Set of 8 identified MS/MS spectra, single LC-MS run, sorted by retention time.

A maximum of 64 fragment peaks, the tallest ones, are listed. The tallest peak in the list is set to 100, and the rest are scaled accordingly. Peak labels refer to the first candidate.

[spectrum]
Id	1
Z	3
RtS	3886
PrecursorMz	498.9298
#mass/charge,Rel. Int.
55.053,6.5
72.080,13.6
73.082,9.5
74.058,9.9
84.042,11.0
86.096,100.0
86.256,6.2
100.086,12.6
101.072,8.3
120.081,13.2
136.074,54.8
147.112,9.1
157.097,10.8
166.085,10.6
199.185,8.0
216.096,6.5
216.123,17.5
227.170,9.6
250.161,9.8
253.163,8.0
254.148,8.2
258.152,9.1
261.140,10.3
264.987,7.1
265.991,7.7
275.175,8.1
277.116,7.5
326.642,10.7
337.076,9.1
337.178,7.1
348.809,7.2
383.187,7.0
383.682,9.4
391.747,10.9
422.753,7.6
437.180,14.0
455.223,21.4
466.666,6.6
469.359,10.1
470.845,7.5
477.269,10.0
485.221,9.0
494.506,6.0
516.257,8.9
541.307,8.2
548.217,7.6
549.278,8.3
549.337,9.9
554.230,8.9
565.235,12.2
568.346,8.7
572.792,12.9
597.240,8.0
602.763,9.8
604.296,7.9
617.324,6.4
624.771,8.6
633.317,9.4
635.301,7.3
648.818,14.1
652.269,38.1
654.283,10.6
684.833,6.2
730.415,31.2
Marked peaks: 437.18 y3, 565.24 y4, 652.27 y5, 326.64 y5^2+, 383.19 y6^2+, 730.42 b7, 548.22 y4-NH3, 549.34 b6-H2O, 254.15 internal-PGV, 477.27 internal-TVYL, 617.32 internal-PGVTVY, 72.08 immonium V, 86.10 immonium L/I, 101.07 immonium Q, 136.07 immonium Y
Likeliest peptide: LPGVTVYLSQDM(+15.99)R, very likely
Mods: oxidation on M12
Neutral mass: 1493.768 Da

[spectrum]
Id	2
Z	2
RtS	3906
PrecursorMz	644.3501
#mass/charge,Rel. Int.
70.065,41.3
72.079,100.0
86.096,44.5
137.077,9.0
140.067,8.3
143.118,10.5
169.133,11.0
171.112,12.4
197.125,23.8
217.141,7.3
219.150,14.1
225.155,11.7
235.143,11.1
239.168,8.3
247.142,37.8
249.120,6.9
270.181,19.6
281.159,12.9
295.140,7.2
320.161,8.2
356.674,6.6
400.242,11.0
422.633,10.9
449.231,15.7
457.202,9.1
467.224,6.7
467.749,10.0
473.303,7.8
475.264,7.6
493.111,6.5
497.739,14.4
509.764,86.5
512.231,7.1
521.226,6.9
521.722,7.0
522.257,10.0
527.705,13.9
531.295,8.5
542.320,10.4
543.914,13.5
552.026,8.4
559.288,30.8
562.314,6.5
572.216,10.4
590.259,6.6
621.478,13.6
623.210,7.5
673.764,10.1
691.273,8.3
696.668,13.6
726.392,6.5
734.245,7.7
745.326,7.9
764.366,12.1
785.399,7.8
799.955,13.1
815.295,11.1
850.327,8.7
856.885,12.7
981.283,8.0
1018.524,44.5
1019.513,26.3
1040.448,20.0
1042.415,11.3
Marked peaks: 449.23 y4, 562.31 y5, 1018.52 y9, 509.76 y9^2+, 171.11 b2, 270.18 b3, 726.39 b7, 143.12 a2, 70.07 immonium P, 72.08 immonium V, 86.10 immonium L/I
Likeliest peptide: LGVPVEMISNTK, very likely
Mods: none
Taxon: Haloferax mediterranei
Neutral mass: 1286.686 Da

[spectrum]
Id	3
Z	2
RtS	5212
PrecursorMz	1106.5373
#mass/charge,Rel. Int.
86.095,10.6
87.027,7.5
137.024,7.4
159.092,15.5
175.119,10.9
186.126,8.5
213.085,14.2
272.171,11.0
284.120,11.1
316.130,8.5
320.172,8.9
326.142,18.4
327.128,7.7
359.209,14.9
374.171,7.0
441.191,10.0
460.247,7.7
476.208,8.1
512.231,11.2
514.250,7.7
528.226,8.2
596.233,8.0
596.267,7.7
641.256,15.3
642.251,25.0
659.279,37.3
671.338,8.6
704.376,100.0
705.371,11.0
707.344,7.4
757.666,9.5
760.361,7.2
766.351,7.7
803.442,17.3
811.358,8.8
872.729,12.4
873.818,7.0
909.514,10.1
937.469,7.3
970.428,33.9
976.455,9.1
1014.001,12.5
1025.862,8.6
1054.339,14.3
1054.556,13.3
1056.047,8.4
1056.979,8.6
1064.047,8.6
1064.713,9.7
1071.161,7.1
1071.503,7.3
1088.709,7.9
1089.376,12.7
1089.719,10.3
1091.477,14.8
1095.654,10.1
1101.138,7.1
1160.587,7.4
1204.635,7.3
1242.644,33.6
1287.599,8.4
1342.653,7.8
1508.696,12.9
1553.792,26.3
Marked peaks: 175.12 y1, 359.21 y3, 460.25 y4, 704.38 y6, 803.44 y7, 1242.64 y11, 1553.79 y14, 1014.00 y18^2+, 659.28 b6, 970.43 b9, 1508.70 b14, 326.14 b4-H2O, 327.13 b4-NH3, 512.23 b5-H2O, 641.26 b6-H2O, 642.25 b6-NH3, 316.13 internal-WE, 159.09 immonium W
Likeliest peptide: NAASWEPDVPNVEVPFTPSR, very likely
Mods: none
Taxon: Haloferax mediterranei
Neutral mass: 2211.060 Da

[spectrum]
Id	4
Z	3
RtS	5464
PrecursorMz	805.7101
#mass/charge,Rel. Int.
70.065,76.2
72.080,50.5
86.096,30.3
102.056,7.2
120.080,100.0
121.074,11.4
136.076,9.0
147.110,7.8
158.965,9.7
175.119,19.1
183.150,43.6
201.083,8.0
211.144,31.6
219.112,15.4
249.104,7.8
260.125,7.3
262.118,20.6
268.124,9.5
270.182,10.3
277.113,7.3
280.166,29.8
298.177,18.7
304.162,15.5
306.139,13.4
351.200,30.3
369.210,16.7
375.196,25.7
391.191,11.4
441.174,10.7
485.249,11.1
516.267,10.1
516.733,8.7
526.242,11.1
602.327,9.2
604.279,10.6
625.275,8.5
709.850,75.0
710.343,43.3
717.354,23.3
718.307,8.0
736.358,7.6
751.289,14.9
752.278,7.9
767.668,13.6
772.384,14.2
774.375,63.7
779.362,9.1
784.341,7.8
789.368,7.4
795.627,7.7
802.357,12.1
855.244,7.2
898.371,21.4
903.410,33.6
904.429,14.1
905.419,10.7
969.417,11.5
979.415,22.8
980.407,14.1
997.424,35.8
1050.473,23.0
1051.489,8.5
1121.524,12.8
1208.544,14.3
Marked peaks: 175.12 y1, 304.16 y2, 375.20 y3, 602.33 y5, 717.35 y6, 774.38 y7, 903.41 y8, 1050.47 y9, 1121.52 y10, 1208.54 y11, 709.85 y13^2+, 262.12 b2, 751.29 b7, 898.37 b8, 997.42 b9, 516.73 y9-H2O^2+, 979.42 b9-H2O, 980.41 b9-NH3, 183.15 internal-PI-CO, 211.14 internal-PI, 219.11 internal-AF, 280.17 internal-PIS-H2O, 298.18 internal-PIS, 70.07 immonium P, 72.08 immonium V, 86.10 immonium L/I, 102.06 immonium E, 120.08 immonium F
Likeliest peptide: FNSDDATFVPISAFEGDNIAER, near certain
Mods: none
Taxon: Haloferax mediterranei
Neutral mass: 2414.108 Da

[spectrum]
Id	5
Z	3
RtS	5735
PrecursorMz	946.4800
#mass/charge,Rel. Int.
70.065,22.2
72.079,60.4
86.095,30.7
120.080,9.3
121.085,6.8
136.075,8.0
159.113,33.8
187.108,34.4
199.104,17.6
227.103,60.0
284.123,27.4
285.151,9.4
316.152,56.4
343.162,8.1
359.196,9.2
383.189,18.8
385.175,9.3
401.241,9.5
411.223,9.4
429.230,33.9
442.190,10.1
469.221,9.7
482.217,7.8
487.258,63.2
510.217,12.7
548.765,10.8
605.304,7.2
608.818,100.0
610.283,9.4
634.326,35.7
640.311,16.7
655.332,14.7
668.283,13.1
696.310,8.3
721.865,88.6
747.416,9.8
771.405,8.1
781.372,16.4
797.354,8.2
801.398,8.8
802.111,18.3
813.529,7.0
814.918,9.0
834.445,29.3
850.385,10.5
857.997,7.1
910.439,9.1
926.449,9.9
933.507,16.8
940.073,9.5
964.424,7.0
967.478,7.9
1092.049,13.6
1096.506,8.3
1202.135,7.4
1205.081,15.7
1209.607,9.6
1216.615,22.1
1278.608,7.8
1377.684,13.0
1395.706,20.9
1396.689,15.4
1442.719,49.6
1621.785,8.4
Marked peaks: 487.26 y4, 634.33 y5, 747.42 y6, 834.45 y7, 933.51 y8, 1216.62 y11, 608.82 y11^2+, 1442.72 y13, 721.87 y13^2+, 771.41 y14^2+, 814.92 y15^2+, 1092.05 y21^2+, 1205.08 y23^2+, 187.11 b2, 316.15 b3, 429.23 b4, 655.33 b6, 910.44 b9, 1096.51 b11, 1209.61 b12, 1395.71 b14, 1621.79 b16, 411.22 b4-H2O, 1278.61 b13-H2O, 1377.68 b14-H2O, 159.11 a2, 401.24 a4, 227.10 internal-PE, 284.12 internal-EPG, 383.19 internal-PGEV, 442.19 internal-PSAEG, 510.22 internal-PEPGE, 70.07 immonium P, 72.08 immonium V, 86.10 immonium L/I, 120.08 immonium F
Likeliest peptide: SVELPEPSAEGISVPEPGEVSIFPSQR, near certain
Mods: none
Taxon: Haloferax mediterranei
Neutral mass: 2836.418 Da

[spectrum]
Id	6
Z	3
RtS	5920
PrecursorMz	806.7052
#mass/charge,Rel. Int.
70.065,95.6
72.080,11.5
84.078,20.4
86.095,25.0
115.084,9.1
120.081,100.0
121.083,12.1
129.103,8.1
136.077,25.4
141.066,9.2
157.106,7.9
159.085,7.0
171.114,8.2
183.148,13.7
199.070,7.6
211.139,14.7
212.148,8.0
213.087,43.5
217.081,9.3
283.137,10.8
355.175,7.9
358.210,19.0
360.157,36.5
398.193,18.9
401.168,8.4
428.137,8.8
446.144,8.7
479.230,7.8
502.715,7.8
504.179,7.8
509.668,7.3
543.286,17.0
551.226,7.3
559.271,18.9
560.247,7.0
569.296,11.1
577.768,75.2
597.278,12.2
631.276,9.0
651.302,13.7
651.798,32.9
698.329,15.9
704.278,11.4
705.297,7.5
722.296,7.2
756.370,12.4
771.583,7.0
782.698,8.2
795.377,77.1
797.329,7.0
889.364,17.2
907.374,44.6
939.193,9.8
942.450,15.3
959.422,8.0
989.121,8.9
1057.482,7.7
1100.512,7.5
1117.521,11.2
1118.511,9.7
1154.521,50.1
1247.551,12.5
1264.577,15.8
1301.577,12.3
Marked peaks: 597.28 y4, 698.33 y5, 795.38 y6, 398.19 y6^2+, 942.45 y7, 1057.48 y8, 1154.52 y9, 577.77 y9^2+, 1301.58 y10, 651.30 y10^2+, 756.37 y12^2+, 446.14 b5, 722.30 b7, 907.37 b9, 1117.52 b11, 1264.58 b12, 157.11 y1-H2O, 141.07 b2-H2O, 428.14 b5-H2O, 704.28 b7-H2O, 889.36 b9-H2O, 1247.55 b12-NH3, 199.07 internal-TD-H2O, 213.09 internal-PD, 217.08 internal-TD, 283.14 internal-GQP, 358.21 internal-PLF, 401.17 internal-DGDL, 70.07 immonium P, 86.10 immonium L/I, 120.08 immonium F, 136.08 immonium Y, 121.08 immonium F isotope
Likeliest peptide: GTDGDLYGQPLFPDFPTMQYR, near certain
Mods: none
Taxon: Haloferax mediterranei
Neutral mass: 2417.094 Da

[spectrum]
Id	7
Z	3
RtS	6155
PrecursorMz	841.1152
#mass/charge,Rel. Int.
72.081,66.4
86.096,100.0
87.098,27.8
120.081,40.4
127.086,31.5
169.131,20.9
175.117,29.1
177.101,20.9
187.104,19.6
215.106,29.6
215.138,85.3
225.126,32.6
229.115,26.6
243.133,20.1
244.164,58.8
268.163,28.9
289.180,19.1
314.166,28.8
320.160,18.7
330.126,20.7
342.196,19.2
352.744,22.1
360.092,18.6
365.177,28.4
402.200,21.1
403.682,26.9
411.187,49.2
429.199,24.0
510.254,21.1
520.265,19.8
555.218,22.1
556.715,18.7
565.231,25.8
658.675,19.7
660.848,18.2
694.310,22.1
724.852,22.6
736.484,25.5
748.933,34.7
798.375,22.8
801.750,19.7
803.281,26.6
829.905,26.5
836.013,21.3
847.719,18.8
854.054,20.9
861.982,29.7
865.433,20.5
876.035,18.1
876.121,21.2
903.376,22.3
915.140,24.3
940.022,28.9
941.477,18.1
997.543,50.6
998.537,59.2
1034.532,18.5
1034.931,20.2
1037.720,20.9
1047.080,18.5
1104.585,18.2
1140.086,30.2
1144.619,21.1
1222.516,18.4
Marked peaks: 244.16 y2, 1034.53 y10, 748.93 y14^2+, 861.98 y16^2+, 940.02 y18^2+, 997.54 y19^2+, 1047.08 y20^2+, 1104.59 y21^2+, 1140.09 y22^2+, 243.13 b2, 314.17 b3, 429.20 b4, 225.13 b2-H2O, 411.19 b4-H2O, 510.25 b5-H2O, 215.14 a2, 72.08 immonium V, 86.10 immonium L/I, 120.08 immonium F
Likeliest peptide: ELADVDGVEPHLLVDSASGLFLPK, very likely
Mods: none
Taxon: Haloferax mediterranei
Neutral mass: 2520.324 Da

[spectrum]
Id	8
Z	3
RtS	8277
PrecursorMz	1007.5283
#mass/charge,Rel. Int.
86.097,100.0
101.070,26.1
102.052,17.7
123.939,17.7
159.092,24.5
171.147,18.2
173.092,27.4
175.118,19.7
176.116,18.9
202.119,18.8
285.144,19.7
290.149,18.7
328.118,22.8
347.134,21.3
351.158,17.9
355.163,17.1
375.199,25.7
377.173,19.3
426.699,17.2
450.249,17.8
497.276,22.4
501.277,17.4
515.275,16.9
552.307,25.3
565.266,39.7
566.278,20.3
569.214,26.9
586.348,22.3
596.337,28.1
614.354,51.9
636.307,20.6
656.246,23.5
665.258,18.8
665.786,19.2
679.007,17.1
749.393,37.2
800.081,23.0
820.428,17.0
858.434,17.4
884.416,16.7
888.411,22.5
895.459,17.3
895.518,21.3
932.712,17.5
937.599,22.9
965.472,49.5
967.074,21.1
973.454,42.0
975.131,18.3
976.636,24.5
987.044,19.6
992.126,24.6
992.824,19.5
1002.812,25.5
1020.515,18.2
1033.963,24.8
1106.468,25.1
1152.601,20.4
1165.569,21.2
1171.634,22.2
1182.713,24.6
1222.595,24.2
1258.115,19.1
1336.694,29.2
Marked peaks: 175.12 y1, 450.25 y3, 565.27 y4, 636.31 y5, 749.39 y6, 375.20 y6^2+, 965.47 y8, 1165.57 y10, 1222.60 y11, 614.35 b6, 895.52 b9, 1171.63 b11, 596.34 b6-H2O, 86.10 immonium L/I, 101.07 immonium Q
Likeliest peptide: VTATQIPAIEFTQADVLGTVSELADQFR, very likely
Mods: none
Taxon: Haloferax mediterranei
Neutral mass: 3019.563 Da

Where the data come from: The sample material stems from Haloferax mediterranei ATCC 33500. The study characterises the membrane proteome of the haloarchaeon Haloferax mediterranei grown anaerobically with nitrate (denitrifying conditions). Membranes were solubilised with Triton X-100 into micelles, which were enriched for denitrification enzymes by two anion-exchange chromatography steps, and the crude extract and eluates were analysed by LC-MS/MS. Conditions of this sample: strain: R-4 (ATCC 33500); material: membrane fraction (detergent micelles); genotype: wild type; treatment: anaerobic with 50 mM nitrate (denitrifying); time: 6 days anaerobic incubation; medium: 20% salt water with 0.5% yeast extract; extract: Triton X-100 solubilised membrane proteins; method: reversed-phase peptide LC, positive ESI QTOF, Auto MS/MS. Digest: trypsin. Fragmentation type: CID.